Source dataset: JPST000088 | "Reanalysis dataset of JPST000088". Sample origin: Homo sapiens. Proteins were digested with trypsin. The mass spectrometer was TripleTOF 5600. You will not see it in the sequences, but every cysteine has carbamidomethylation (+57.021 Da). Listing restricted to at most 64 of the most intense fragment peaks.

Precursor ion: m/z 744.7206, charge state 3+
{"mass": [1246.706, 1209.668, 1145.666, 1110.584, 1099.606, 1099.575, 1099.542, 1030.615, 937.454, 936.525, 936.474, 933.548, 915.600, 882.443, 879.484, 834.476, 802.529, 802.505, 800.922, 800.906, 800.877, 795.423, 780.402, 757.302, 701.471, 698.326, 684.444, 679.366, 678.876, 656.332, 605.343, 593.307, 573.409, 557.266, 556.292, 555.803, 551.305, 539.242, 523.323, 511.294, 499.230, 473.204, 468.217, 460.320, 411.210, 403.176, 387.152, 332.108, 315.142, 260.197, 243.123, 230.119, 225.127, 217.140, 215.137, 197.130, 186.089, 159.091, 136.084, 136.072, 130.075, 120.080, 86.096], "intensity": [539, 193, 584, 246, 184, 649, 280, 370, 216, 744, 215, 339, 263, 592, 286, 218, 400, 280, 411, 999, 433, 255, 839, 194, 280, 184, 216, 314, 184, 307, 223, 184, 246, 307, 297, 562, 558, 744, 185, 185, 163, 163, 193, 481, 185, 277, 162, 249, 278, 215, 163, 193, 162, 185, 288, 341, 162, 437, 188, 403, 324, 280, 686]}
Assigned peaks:
m/z 86.096: imm. L/I
m/z 159.091: imm. W
m/z 215.137: a2
m/z 225.127: b2-H2O
m/z 260.197: y2
m/z 460.320: y4
m/z 468.217: b4-H2O
m/z 539.242: b5-H2O
m/z 557.266: b5
m/z 573.409: y5
m/z 656.332: b6
m/z 684.444: y6-NH3
m/z 701.471: y6
m/z 780.402: y14-NH3²⁺
m/z 802.505: y7
m/z 915.600: y8
m/z 1030.615: y9
m/z 1145.666: y10
m/z 1246.706: y11
Peptide candidates:
  ELENAVGSWTDDLTQLSLLK, probability 90%
PTMs: none; Precursor mass error: +3.5 ppm; Matched intensity: 36%; Backbone bonds with an ion: 11 of 19; From protein: Nesprin-1 (SYNE1, Q8NF91); Location: 7716-7735; Taxon: Homo sapiens; Measured neutral mass: 2231.140 Da